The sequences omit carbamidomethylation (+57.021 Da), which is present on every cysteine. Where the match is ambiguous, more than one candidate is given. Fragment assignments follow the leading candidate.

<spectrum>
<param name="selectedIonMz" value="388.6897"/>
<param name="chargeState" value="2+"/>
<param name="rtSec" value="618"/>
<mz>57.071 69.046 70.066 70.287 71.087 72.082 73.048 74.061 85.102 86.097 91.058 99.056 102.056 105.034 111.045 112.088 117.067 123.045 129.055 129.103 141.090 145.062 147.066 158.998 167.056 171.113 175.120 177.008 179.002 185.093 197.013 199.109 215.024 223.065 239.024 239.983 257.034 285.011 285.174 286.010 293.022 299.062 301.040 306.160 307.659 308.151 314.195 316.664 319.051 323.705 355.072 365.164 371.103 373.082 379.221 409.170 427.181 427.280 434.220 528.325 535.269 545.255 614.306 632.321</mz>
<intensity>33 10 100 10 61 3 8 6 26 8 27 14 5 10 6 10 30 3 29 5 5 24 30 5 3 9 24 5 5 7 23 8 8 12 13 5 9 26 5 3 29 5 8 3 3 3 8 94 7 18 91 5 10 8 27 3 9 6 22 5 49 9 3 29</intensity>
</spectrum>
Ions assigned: {"y1+": 175.120, "y2+": 306.160, "y3+": 434.220, "y4+": 535.269, "y5+": 632.321, "y5++": 316.664, "b2+": 145.062, "y5-H2O+": 614.306, "y5-H2O++": 307.659, "y5-NH3++": 308.151, "a2+": 117.067, "Imm-P": 70.066, "Imm-T": 74.061, "Imm-R-NH3": 112.088}
Call: GSPTQMR
Estimated probability: 99%
Formula: C30H53N11O11S
Calculated monoisotopic mass: 775.3647 Da
Share of listed intensity explained: 37%
Bond coverage: 5 of 6
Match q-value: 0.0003
Precursor neutral mass: 775.365 Da

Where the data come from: The proteins underwent trypsin digestion. The spectra were recorded on Q Exactive.